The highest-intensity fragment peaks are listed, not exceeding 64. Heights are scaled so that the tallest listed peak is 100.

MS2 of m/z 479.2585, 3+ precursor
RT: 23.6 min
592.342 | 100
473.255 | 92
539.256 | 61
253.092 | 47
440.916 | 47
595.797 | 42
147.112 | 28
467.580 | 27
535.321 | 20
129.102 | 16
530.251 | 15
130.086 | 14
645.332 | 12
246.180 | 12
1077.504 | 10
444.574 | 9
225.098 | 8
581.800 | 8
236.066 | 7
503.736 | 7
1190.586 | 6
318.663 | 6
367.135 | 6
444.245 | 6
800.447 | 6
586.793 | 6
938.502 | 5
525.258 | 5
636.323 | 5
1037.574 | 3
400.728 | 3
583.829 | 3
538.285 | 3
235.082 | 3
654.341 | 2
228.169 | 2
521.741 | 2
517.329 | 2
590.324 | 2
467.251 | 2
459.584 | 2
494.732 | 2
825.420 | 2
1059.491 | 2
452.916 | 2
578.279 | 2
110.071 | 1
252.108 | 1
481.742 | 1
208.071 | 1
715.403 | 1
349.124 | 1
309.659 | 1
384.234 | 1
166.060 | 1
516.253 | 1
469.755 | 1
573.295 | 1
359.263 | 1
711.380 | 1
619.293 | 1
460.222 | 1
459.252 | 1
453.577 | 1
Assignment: DHNIRPGESAIVK
P(correct): 0.99
Formula: C61H102N20O20
Mass error: -3.0 ppm
Intensity explained: 86%
Bond coverage: 9 of 12
Explained peaks: 110.071 Imm-H | 129.102 y1-H2O | 130.086 y1-NH3 | 147.112 y1 | 225.098 a2 | 228.169 y2-H2O | 235.082 b2-H2O | 246.180 y2 | 252.108 int. HN | 253.092 b2 | 309.659 b5-H2O++ | 318.663 b5++ | 349.124 b3-H2O | 359.263 y3 | 367.135 b3 | 384.234 int. NIR | 400.728 y8++ | 440.916 y12+++ | 460.222 b8++ | 473.255 prec-H2O+++ | 494.732 b9-H2O++ | 503.736 b9++ | 517.329 y5 | 530.251 b10-H2O++ | 535.321 y10++ | 539.256 b10++ | 583.829 y11-NH3++ | 586.793 b11-H2O++ | 592.342 y11++ | 595.797 b11++ | 619.293 b5-NH3 | 636.323 b5 | 645.332 b12++ | 800.447 y8 | 1059.491 b10-H2O | 1077.504 b10 | 1190.586 b11

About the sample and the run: Conditions of this sample: run type: standard. How were the ions fragmented? By HCD. The peptides are synthetic standards.